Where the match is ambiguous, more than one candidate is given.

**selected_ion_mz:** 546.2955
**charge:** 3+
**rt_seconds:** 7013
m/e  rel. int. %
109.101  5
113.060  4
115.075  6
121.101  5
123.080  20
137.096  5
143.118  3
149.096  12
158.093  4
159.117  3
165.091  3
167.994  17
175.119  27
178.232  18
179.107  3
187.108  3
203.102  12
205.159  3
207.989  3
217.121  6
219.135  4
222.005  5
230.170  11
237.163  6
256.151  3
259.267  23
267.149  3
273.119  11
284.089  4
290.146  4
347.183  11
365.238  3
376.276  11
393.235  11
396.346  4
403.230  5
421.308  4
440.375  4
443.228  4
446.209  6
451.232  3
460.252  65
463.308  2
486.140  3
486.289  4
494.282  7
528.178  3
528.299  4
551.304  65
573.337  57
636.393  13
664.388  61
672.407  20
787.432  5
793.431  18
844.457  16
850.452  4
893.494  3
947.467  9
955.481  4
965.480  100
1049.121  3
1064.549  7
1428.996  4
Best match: (+229.16)-YTGLEGDVLGIDR [0.99]
Mods: a TMT 6/10/11-plex tag on the N-terminus
Formula: C69[13C]4H118N17[15N]O24
Calculated monoisotopic mass: 1635.8671 Da
Precursor error: -1.5 ppm
Backbone bonds with an ion: 12 of 12
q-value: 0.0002
Matched peaks: 158.093: y1-17; 175.119: y1; 230.170: cleaved tag; 273.119: y2-17; 290.146: y2; 365.238: a1; 393.235: b1; 403.230: y3; 443.228: y4-17; 460.252: y4; 494.282: b2; 551.304: b3; 573.337: y5; 636.393: a4; 664.388: b4; 672.407: y6; 787.432: y7; 793.431: b5; 844.457: y8; 850.452: b6; 947.467: b7-18; 955.481: y9-18; 965.480: b7; 1064.549: b8

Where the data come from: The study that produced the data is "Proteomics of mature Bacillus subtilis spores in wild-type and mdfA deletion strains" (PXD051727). The sample was sourced from Bacillus subtilis PY79. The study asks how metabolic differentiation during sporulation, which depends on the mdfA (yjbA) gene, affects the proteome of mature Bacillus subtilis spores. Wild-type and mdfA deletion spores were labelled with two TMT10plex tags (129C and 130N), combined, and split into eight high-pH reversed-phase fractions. The sample: strain: PY79; material: mature spores; extract: high pH reversed-phase peptide fraction; fraction: 2. Cleavage enzyme: trypsin. Mass spectrometer: Orbitrap Fusion.